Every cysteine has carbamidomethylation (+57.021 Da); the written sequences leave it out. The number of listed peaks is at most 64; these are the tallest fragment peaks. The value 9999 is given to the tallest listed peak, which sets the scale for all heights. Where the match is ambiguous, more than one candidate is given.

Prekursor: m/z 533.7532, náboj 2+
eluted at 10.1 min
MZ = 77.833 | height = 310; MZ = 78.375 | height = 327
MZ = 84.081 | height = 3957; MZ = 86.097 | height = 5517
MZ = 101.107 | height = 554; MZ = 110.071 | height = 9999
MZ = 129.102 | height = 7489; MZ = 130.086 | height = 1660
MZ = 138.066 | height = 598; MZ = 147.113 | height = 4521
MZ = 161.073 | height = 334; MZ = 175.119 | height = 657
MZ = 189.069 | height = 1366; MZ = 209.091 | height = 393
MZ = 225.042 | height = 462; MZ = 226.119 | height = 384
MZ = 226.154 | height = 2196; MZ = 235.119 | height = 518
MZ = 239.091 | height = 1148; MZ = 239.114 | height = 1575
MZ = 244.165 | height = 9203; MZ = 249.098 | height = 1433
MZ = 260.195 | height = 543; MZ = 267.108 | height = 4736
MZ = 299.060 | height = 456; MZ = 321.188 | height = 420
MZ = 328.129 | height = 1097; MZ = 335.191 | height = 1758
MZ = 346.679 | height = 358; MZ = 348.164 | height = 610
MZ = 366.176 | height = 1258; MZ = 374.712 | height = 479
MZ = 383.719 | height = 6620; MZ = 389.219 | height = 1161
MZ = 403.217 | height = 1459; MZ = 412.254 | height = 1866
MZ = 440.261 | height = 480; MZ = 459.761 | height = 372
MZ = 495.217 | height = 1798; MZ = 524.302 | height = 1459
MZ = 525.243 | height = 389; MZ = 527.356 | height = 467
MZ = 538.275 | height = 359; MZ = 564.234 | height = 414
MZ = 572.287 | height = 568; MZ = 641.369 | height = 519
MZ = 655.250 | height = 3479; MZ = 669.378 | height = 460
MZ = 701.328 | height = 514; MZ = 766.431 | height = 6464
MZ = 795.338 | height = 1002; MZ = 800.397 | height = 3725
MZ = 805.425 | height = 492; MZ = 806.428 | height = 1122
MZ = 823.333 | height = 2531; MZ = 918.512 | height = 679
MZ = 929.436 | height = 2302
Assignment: HEVECPAPK (99%)
Mods: only the fixed ones | Formula: C45H71N13O15S | Calculated monoisotopic mass: 1065.4913 Da | Error: +0.5 ppm | Explained intensity: 63% | Backbone bonds with an ion: 7 of 8 | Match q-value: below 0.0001
Explained peaks:
147.113 y1
244.165 y2
412.254 y4
572.287 y5
701.328 y6
800.397 y7
929.436 y8
267.108 b2
366.176 b3
495.217 b4
655.250 b5
328.129 b5 2+
823.333 b7
129.102 y1-H2O
130.086 y1-NH3
226.154 y2-H2O
249.098 b2-H2O
348.164 b3-H2O
239.114 a2
525.243 parent-NH3 2+
84.081 imm. K-NH3
101.107 imm. K
110.071 imm. H

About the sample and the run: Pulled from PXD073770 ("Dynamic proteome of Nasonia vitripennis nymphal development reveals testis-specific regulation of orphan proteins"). Origin (species): Nasonia vitripennis. The protease here was trypsin. For these measurements the instrument was Q Exactive HF.